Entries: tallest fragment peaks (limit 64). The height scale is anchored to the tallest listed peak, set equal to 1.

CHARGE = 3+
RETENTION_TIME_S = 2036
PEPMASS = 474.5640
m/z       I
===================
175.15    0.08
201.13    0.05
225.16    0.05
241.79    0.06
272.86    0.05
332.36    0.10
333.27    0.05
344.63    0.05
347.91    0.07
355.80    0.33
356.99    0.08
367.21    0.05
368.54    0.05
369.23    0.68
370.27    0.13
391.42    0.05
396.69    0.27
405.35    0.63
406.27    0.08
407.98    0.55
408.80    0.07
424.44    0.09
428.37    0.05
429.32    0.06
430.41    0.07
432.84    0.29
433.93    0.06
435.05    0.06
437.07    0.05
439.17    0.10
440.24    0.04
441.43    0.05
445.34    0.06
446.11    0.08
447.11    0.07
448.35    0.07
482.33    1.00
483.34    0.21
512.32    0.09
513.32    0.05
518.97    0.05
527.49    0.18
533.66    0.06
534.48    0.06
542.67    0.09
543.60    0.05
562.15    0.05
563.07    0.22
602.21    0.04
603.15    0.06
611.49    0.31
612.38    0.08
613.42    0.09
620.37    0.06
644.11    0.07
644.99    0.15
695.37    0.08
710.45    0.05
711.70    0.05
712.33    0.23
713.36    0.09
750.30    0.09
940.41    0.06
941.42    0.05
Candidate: SLHEMNPMLGHR
Assignment confidence: 99%
PTMs: none
Elemental formula: C59H96N20O17S2
Theoretical neutral mass: 1420.6704 Da
Mass error: -0.1 ppm
Share of listed intensity explained: 58%
Bonds covered: 7 of 11
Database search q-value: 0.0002
Organism: Trypanosoma cruzi
Order taken from the database: S1-L2, E4-N6, G10-H11
Fragment matches: 175.15 -> y1 | 201.13 -> b2 | 355.80 -> y6^2 | 369.23 -> y3 | 370.27 -> y3 iso1 | 405.35 -> b7^2 | 407.98 -> y10^3 | 439.17 -> a4 | 482.33 -> y4 | 483.34 -> y4 iso1 | 527.49 -> b9^2 | 542.67 -> y9^2 | 611.49 -> y10^2 | 613.42 -> y5 | 710.45 -> y6 | 712.33 -> b6 | 713.36 -> b6 iso1 | 940.41 -> b8

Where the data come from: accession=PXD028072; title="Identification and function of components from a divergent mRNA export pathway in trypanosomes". organism=Trypanosoma cruzi Dm28c. Digest: trypsin. The data come from LTQ Orbitrap XL ETD. The fragment scans are low resolution (about ±0.5 m/z).